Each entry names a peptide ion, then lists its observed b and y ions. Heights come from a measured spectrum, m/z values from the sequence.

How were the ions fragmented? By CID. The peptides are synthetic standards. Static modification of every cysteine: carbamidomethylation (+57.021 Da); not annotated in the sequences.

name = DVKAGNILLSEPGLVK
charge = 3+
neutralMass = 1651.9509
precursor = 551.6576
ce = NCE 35
peak_mz|Relative intensity|label
215.103|10|b(2)
246.181|7|y(2)
257.173|4|y(5)^2
321.695|1|y(6)^2
343.198|3|b(3)
349.695|2|b(7)^2
359.265|3|y(3)
365.211|7|y(7)^2
406.237|24|b(8)^2
414.235|6|b(4)
416.287|4|y(4)
421.753|34|y(8)^2
462.779|59|b(9)^2
471.256|5|b(5)
478.295|17|y(9)^2
506.295|34|b(10)^2
513.340|85|y(5)
534.837|12|y(10)^2
570.817|35|b(11)^2
585.299|5|b(6)
591.858|2|y(11)^2
619.343|5|b(12)^2
620.369|3|y(12)^2
642.382|30|y(6)
647.854|13|b(13)^2
698.383|28|b(7)
704.396|10|b(14)^2
719.935|38|y(14)^2
729.414|100|y(7)
753.930|17|b(15)^2
769.469|3|y(15)^2
811.467|30|b(8)
842.498|37|y(8)
924.551|7|b(9)
955.582|3|y(9)
1140.626|1|b(11)
END

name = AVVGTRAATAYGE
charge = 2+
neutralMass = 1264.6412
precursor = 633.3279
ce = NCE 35
peak_mz|Relative intensity|label
205.082|15|y(2)
270.181|2|b(3)
327.203|1|b(4)
368.145|45|y(3)
414.240|2|b(9)^2
428.250|2|b(5)
439.182|24|y(4)
449.759|9|b(10)^2
498.741|2|y(10)^2
531.291|50|b(11)^2
540.230|56|y(5)
548.275|29|y(11)^2
559.801|43|b(12)^2
584.352|11|b(6)
597.809|3|y(12)^2
611.267|11|y(6)
655.389|9|b(7)
682.304|7|y(7)
726.426|64|b(8)
827.473|45|b(9)
838.405|4|y(8)
898.510|100|b(10)
939.453|4|y(9)
996.474|15|y(10)
1061.574|55|b(11)
1095.543|7|y(11)
1118.595|9|b(12)
END

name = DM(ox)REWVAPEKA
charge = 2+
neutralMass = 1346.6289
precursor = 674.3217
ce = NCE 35
peak_mz|Relative intensity|label
218.150|6|y(2)
444.245|43|y(4)
501.229|4|b(8)^2
515.282|23|y(5)
543.291|4|y(9)^2
548.213|4|b(4)
614.351|4|y(6)
616.808|100|y(10)^2
629.798|9|b(10)^2
734.293|6|b(5)
800.430|6|y(7)
833.361|36|b(6)
904.398|87|b(7)
1130.494|21|b(9)
END

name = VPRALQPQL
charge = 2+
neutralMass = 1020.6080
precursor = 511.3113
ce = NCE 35
peak_mz|Relative intensity|label
260.160|1|y(2)
353.230|2|b(3)
357.213|74|y(3)
381.735|3|b(7)^2
445.764|66|b(8)^2
461.777|6|y(8)^2
485.272|5|y(4)
537.351|9|b(5)
665.409|100|b(6)
825.494|1|y(7)
END

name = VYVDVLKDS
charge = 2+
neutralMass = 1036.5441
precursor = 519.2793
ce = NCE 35
peak_mz|Relative intensity|label
221.077|9|y(2)
263.139|38|b(2)
281.166|6|y(5)^2
349.172|16|y(3)
362.207|12|b(3)
388.213|5|y(7)^2
409.245|3|b(7)^2
462.256|29|y(4)
466.758|13|b(8)^2
469.745|8|y(8)^2
477.234|14|b(4)
561.324|14|y(5)
576.303|19|b(5)
676.351|49|y(6)
689.387|24|b(6)
775.420|100|y(7)
817.482|13|b(7)
932.509|9|b(8)
938.483|5|y(8)
END

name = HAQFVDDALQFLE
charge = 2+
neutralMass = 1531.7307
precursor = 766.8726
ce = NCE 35
peak_mz|Relative intensity|label
261.145|5|y(2)
408.213|6|y(3)
499.241|4|b(9)^2
536.271|6|y(4)
563.270|7|b(10)^2
583.299|4|b(5)
636.804|89|b(11)^2
649.356|3|y(5)
693.346|100|b(12)^2
698.326|2|b(6)
720.393|2|y(6)
813.353|2|b(7)
884.390|5|b(8)
950.447|3|y(8)
997.474|15|b(9)
1049.515|1|y(9)
1125.532|22|b(10)
1272.601|15|b(11)
END

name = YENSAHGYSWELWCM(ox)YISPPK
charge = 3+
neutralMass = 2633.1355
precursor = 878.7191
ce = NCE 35
peak_mz|Relative intensity|label
341.218|36|y(3)
426.220|2|y(7)^2
428.250|24|y(4)
494.188|2|b(4)
505.204|1|b(9)^2
506.236|3|y(8)^2
541.334|2|y(5)
598.244|2|b(10)^2
599.275|12|y(9)^2
655.817|9|y(10)^2
662.765|5|b(11)^2
702.284|4|b(6)
704.398|6|y(6)
719.307|10|b(12)^2
720.339|5|y(11)^2
759.306|5|b(7)
812.347|13|b(13)^2
813.378|7|y(12)^2
851.433|22|y(7)
856.894|8|y(13)^2
892.362|3|b(14)^2
922.369|4|b(8)
938.426|3|y(14)^2
965.880|5|b(15)^2
966.937|6|y(15)^2
1009.401|4|b(9)
1011.464|15|y(8)
1035.466|4|y(16)^2
1047.411|11|b(16)^2
1070.985|3|y(17)^2
1103.953|20|b(17)^2
1114.501|1|y(18)^2
1147.469|100|b(18)^2
1171.522|4|y(19)^2
1195.480|5|b(10)
1197.543|12|y(9)
1236.043|2|y(20)^2
1244.522|2|b(20)^2
1310.627|5|y(10)
1324.523|6|b(11)
1437.607|5|b(12)
1439.670|3|y(11)
1623.686|2|b(13)
END

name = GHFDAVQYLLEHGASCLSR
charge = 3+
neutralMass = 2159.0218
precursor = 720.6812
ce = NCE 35
peak_mz|Relative intensity|label
342.156|4|b(3)
444.211|4|y(8)^2
457.183|2|b(4)
516.251|1|b(9)^2
528.220|3|b(5)
535.266|1|y(4)
565.275|3|y(10)^2
572.793|1|b(10)^2
621.817|2|y(11)^2
622.298|3|y(5)
627.289|3|b(6)
693.335|6|y(6)
703.348|14|y(12)^2
705.844|6|b(12)^2
734.354|2|b(13)^2
750.356|10|y(7)
755.347|2|b(7)
767.378|5|y(13)^2
769.873|1|b(14)^2
816.912|9|y(14)^2
852.430|11|y(15)^2
887.415|6|y(8)
893.404|1|b(16)^2
909.944|32|y(16)^2
918.410|2|b(8)
949.946|1|b(17)^2
983.478|100|y(17)^2
1016.458|4|y(9)
1031.495|2|b(9)
1129.542|3|y(10)
1144.579|2|b(10)
1273.621|2|b(11)
END